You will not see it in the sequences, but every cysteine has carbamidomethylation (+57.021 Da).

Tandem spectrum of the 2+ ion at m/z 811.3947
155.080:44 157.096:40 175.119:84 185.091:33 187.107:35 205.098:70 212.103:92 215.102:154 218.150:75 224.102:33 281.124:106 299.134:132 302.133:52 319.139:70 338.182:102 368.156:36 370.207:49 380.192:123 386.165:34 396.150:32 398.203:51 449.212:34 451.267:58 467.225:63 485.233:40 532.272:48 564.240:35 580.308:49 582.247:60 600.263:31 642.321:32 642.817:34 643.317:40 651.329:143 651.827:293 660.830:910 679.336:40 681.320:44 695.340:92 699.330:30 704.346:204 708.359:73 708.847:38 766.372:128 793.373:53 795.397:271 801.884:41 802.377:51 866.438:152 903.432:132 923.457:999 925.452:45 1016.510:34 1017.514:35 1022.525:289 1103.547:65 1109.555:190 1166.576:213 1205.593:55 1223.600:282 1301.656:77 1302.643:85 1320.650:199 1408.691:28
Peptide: VDSPGGSVGASQEIYR
Match confidence: high
Other candidates: -
Mods: none; Elemental formula: C68H108N20O26; Precursor mass error: +0.3 ppm; Explained intensity: 73%; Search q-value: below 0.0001; Source protein: Proteinase IV (sppA, O67855); Residues: 69-84; Protein's organism: Aquifex aeolicus; Stretches of unproven order: V1-D2, S11-Q12
Peak assignments: internal PG (155.080), internal VG (157.096), y1 (175.119), internal SP (185.091), a2 (187.107), internal PGG (212.103), b2 (215.102), internal SPGG (299.134), b3 (302.133), y2 (338.182), internal PGGSV (398.203), y3 (451.267), y4 (580.308), b7-18 (582.247), b7 (600.263), y13-18(2+) (651.827), y13(2+) (660.830), b8-18 (681.320), y14-18(2+) (695.340), b8 (699.330), y14(2+) (704.346), y6 (795.397), y7 (866.438), y8 (923.457), y9 (1022.525), y10 (1109.555), y11 (1166.576), y12-18 (1205.593), y12 (1223.600), y13-18 (1302.643), y13 (1320.650)
Probable second peptide in the scan: FGNPTSLHSFGQEAK [z=2] - b2 (205.098), y2 (218.150), b3 (319.139), y5 (532.272), y6 (679.336), y7 (766.372), y8 (903.432), y9 (1016.510), y10 (1103.547)

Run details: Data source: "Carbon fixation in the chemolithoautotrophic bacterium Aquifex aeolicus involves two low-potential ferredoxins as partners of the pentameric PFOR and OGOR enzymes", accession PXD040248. This sample is of Aquifex aeolicus origin. Recorded for this sample: strain: VF5; material: cells; medium: SME mineral medium with thiosulfate under H2/CO2; time: late exponential phase; extract: total protein extract (5% SDS), S-Trap digestion. enzyme=trypsin. Spectra were acquired by HCD fragmentation; the instrument was Q Exactive.